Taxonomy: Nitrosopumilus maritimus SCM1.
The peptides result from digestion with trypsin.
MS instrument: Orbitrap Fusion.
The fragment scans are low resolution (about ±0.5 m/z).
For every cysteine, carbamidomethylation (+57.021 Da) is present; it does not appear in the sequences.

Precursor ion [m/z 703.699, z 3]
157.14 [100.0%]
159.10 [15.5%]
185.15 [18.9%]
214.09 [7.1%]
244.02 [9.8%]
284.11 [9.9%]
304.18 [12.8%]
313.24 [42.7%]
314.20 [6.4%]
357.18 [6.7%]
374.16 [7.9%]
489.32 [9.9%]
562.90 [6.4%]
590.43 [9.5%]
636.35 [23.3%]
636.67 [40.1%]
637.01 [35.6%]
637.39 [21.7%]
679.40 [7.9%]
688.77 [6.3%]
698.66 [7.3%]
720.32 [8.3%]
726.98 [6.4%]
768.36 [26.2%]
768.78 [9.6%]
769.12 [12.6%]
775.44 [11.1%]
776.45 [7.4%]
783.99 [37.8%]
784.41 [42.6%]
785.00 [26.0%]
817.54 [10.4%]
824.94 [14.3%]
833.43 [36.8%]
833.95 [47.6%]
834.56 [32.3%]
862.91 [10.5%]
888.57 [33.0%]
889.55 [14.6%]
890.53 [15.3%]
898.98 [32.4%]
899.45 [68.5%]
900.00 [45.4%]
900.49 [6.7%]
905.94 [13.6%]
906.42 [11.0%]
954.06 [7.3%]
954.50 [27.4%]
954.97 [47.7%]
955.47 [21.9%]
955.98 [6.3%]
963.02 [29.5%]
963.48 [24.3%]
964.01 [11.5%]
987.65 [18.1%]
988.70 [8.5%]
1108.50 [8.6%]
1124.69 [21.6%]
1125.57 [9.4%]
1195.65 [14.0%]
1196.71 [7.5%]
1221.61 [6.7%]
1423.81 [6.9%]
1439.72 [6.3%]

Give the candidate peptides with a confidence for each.
AIQMVNEQAHVANLTDQVK
P(correct): 0.99

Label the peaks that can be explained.
a2 (157.14) | b2 (185.15) | b3 (313.24) | y3 (374.16) | y4 (489.32) | y10^2+ (562.90) | y5 (590.43) | y13^2+ (726.98) | b7-18 (768.36) | y14^2+ (783.99) | y7 (817.54) | y15^2+ (833.43) | y8 (888.57) | y8 isotope (889.55) | y16^2+ (898.98) | y17-18^2+ (954.06) | y17^2+ (963.02) | y9 (987.65) | y9 isotope (988.70) | y10 (1124.69) | y10 isotope (1125.57) | y11 (1195.65) | y11 isotope (1196.71) | b11 (1221.61)

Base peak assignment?
The peak at m/z 157.14 comes from a2, that is, the first 2 residues (AI), charge 1+, minus CO.

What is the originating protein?
Exosome complex component Rrp4 (rrp4, A9A5C8), residues 199 to 217.

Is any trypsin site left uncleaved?
No, none.

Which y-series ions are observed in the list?
y3, y4, y5, y7, y8, y9, y10, y11, y13, y14, y15, y16 and y17.